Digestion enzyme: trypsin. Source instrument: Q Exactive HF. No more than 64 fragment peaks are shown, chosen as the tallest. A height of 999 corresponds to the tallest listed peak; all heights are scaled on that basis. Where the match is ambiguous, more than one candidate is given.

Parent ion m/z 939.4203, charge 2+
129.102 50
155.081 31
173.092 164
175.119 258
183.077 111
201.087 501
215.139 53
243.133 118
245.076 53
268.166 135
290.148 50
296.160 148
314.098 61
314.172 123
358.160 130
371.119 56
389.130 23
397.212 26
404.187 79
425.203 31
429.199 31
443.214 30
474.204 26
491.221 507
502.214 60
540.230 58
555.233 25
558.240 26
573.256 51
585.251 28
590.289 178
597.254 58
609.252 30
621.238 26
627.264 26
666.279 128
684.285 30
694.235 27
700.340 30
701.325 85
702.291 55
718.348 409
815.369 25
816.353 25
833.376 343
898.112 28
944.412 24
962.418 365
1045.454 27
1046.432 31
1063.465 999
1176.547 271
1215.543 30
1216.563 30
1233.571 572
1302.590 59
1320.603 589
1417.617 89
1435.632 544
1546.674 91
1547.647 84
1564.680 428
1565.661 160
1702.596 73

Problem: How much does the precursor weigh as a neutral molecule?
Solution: Subtract 1.00728 from the m/z and multiply the result by 2: 1876.826 Da.

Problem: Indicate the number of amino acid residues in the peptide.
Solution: Residues: 17.

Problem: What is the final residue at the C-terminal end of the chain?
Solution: That is arginine (R).

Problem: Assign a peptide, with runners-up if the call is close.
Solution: EAIEDSGLTEDQVSNDR
Match probability: 99%
Other candidates: none in contention

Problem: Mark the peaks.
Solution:
| m/z | ion |
|---|---|
| 1063.465 | y9 |
| 1320.603 | y12 |
| 1233.571 | y11 |
| 1435.632 | y13 |
| 491.221 | y4 |
| 201.087 | b2 |
| 1564.680 | y14 |
| 718.348 | y6 |
| 962.418 | y8 |
| 833.376 | y7 |
| 1176.547 | y10 |
| 175.119 | y1 |
| 590.289 | y5 |
| 173.092 | a2 |
| 296.160 | b3-H2O |
| 358.160 | int IED |
| 314.172 | b3 |
| 243.133 | int IE |
| 183.077 | b2-H2O |
| 1546.674 | y14-H2O |
| 1417.617 | y13-H2O |
| 701.325 | y6-NH3 |
| 1547.647 | y14-NH3 |
| 404.187 | y3 |
| 1302.590 | y12-H2O |
| 540.230 | b5-H2O |
| 702.291 | b7 |
| 215.139 | int LT |
| 245.076 | int ED |
| 573.256 | y5-NH3 |
| 290.148 | y2 |
| 429.199 | int AIED |
| 1046.432 | y9-NH3 |
| 425.203 | b4-H2O |
| 700.340 | y6-H2O |
| 443.214 | b4 |
| 684.285 | b7-H2O |
| 627.264 | b6-H2O |
| 558.240 | b5 |
| 816.353 | y7-NH3 |
| 944.412 | y8-H2O |
| 389.130 | int EDSG |